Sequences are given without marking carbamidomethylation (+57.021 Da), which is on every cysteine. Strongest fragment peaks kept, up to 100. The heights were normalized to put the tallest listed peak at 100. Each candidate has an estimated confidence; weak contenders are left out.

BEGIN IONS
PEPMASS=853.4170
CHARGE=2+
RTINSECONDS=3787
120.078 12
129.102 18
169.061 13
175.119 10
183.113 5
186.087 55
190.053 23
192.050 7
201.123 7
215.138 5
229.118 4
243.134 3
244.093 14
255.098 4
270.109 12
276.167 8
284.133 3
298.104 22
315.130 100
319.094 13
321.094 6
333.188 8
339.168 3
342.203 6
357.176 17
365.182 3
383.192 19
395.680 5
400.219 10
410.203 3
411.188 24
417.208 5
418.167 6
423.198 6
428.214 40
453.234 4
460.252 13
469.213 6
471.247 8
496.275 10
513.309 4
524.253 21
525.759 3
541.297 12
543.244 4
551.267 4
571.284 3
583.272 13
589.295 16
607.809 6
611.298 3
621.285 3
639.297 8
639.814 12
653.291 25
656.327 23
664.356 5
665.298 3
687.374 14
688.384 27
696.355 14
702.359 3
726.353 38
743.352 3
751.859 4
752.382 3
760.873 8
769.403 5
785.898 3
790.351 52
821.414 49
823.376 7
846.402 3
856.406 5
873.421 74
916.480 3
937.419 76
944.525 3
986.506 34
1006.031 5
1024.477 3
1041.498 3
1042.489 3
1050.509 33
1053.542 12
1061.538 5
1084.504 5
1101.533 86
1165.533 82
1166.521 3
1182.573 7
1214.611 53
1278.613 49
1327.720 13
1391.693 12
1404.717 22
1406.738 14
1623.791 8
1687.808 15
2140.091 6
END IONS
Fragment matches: 175.119 y1, 276.167 y2, 423.198 y3, 524.253 y4, 653.291 y5, 790.351 y6, 937.419 y7, 469.213 y7++, 1050.509 y8, 525.759 y8++, 1165.533 y9, 583.272 y9++, 1278.613 y10, 639.814 y10++, 1391.693 y11, 696.355 y11++, 760.873 y12++, 186.087 b2, 315.130 b3, 428.214 b4, 541.297 b5, 656.327 b6, 769.403 b7, 916.480 b8, 1053.542 b9, 1182.573 b10, 460.252 y4-CH4SO, 589.295 y5-CH4SO, 726.353 y6-CH4SO, 873.421 y7-CH4SO, 986.506 y8-CH4SO, 1101.533 y9-CH4SO, 551.267 y9-CH4SO++, 1214.611 y10-CH4SO, 607.809 y10-CH4SO++, 664.356 y11-CH4SO++, 751.859 y12-H2O++, 169.061 b2-NH3, 298.104 b3-NH3, 410.203 b4-H2O, 411.188 b4-NH3, 639.297 b6-NH3, 752.382 b7-NH3, 400.219 a4, 821.414 prec-CH4SO++, 201.123 internal-LD-CO, 215.138 internal-EL-CO, 229.118 internal-LD, 243.134 internal-EL, 244.093 internal-NE, 339.168 internal-NEL-H2O, 342.203 internal-LLD, 357.176 internal-NEL, 471.247 internal-ELLD, 120.078 immonium F
Peptide call: ANELLDIFHETM(+15.99)TR [99%]
Monoisotopic mass: 1704.8141 Da
Error: +3.1 ppm
Intensity explained: 78%
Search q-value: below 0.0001
Protein: S-adenosyl-L-methionine-dependent methyltransferase (SMACR_09871, A0A8S8Z953)
Species: Sordaria macrospora
Precursor neutral mass: 1704.819 Da
Order not shown by the fragments: A1-N2

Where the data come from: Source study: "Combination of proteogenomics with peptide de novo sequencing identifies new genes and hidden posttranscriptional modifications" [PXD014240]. Species sampled: Sordaria macrospora. Conditions of this sample: strain: R19027 (wild type); genotype: wild type; genome: PRJNA391581; material: mycelium; time: 7 days; medium: BMM liquid medium; method: trypsin digestion, pH 8. Digestion of the proteins employed trypsin.